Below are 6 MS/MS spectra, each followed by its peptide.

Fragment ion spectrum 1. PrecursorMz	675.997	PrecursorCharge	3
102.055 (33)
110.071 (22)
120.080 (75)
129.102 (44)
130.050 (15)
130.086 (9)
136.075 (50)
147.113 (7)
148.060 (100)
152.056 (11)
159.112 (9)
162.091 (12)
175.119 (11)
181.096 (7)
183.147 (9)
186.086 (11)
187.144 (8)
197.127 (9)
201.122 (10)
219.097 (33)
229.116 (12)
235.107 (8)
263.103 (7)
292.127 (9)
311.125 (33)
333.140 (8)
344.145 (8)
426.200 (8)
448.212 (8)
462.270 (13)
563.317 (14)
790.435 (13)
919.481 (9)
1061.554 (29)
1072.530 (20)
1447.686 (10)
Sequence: KAYVTLNEGQDLDFVGGAE, probability 90%
Assigned peaks: 148.060 (y1); 219.097 (y2); 333.140 (y4); 462.270 (b4); 563.317 (b5); 790.435 (b7); 919.481 (b8); 1447.686 (b13); 130.050 (y1-H2O); 186.086 (int. GQ); 201.122 (int. VT); 229.116 (int. DL); 235.107 (int. AY); 263.103 (int. DF); 344.145 (int. DLD); 102.055 (immonium E); 120.080 (immonium F); 136.075 (immonium Y)

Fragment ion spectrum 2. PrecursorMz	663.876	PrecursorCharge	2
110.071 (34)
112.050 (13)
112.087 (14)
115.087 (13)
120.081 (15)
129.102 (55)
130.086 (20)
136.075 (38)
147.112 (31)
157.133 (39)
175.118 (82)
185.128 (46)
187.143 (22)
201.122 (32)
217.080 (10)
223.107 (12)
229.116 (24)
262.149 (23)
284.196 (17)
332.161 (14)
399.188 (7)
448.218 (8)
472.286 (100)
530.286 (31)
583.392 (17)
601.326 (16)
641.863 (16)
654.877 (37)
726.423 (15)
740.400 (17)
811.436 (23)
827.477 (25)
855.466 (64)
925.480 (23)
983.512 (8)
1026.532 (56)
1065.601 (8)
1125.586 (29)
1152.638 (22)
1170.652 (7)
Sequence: ALVTNAREPLSR, probability 99%
Assigned peaks: 175.118 (y1); 262.149 (y2); 472.286 (y4); 601.326 (y5); 185.128 (b2); 284.196 (b3); 726.423 (b7); 855.466 (b8); 1065.601 (b10); 1152.638 (b11); 740.400 (y6-NH3); 811.436 (y7-NH3); 925.480 (y8-NH3); 1026.532 (y9-NH3); 157.133 (a2); 201.122 (int. VT); 112.087 (immonium R-NH3)

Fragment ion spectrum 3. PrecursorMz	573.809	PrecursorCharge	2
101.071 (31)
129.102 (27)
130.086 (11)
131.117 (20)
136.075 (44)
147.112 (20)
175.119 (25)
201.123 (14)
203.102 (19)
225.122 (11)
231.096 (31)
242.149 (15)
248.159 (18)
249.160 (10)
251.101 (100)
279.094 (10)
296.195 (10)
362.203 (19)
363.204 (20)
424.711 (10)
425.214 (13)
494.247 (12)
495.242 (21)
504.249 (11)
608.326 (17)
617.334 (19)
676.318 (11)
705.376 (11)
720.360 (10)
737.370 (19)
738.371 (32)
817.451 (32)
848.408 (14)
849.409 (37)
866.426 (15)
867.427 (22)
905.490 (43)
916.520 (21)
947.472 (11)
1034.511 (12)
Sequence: TEVSLLQSGGR, probability 99%
Assigned peaks: 175.119 (y1); 504.249 (y5); 617.334 (y6); 817.451 (y8); 916.520 (y9); 231.096 (b2); 203.102 (a2); 101.071 (immonium Q)

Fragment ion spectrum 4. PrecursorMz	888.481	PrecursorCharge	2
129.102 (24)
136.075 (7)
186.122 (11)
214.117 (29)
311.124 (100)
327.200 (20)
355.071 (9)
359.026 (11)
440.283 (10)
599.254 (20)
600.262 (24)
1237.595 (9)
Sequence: NVILVM[Oxidation]TTNAGVAETVK, probability 90%
Assigned peaks: 1237.595 (y12); 214.117 (b2); 327.200 (b3); 440.283 (b4); 129.102 (y1-H2O); 186.122 (a2)

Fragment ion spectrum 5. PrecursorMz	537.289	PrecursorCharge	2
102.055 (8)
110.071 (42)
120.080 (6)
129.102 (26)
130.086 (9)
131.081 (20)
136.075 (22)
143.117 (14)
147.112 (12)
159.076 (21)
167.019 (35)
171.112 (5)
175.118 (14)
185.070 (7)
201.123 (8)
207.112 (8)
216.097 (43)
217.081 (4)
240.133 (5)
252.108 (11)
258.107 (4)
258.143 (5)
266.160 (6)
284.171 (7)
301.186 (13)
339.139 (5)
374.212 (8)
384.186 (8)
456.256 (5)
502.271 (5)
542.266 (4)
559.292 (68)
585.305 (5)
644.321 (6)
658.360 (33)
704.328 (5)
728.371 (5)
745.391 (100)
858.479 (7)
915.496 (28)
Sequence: SAGLSVGQAQR, probability 99%
Assigned peaks: 175.118 (y1); 374.212 (y3); 502.271 (y4); 559.292 (y5); 658.360 (y6); 745.391 (y7); 858.479 (y8); 915.496 (y9); 159.076 (b2); 216.097 (b3); 542.266 (y5-NH3); 728.371 (y7-NH3); 131.081 (a2); 143.117 (int. GL-CO); 171.112 (int. GL); 201.123 (int. LS); 240.133 (int. GLS-H2O); 258.143 (int. GLS)

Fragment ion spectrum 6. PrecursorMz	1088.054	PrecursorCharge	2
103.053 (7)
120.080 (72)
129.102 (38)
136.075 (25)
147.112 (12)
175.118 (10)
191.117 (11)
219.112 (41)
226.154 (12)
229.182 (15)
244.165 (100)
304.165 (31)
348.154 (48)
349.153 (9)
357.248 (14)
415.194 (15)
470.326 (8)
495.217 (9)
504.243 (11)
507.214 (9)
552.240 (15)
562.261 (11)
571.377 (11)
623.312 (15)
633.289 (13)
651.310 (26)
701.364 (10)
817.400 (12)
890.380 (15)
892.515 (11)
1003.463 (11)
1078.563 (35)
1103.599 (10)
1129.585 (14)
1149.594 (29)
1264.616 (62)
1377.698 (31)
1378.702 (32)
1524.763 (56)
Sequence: FAEFGVFLDAGEYGTTLLPK, probability 99%
Assigned peaks: 147.112 (y1); 244.165 (y2); 357.248 (y3); 470.326 (y4); 571.377 (y5); 892.515 (y8); 1078.563 (y10); 1149.594 (y11); 219.112 (b2); 348.154 (b3); 495.217 (b4); 552.240 (b5); 651.310 (b6); 129.102 (y1-H2O); 226.154 (y2-H2O); 191.117 (a2); 623.312 (a6); 304.165 (int. FGV); 120.080 (immonium F); 136.075 (immonium Y)

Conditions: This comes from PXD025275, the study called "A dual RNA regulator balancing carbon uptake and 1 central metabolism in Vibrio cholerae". Species of origin: Vibrio cholerae O1 biovar El Tor str. N16961. Experimental condition: material: cell lysate immunoprecipitate; genotype: wild type with SPA-tagged vcdP over-expression plasmid; treatment: anti-FLAG pull-down; medium: LB; time: mid-log phase. The sample was digested using trypsin. Which instrument and fragmentation? Q Exactive Plus and HCD.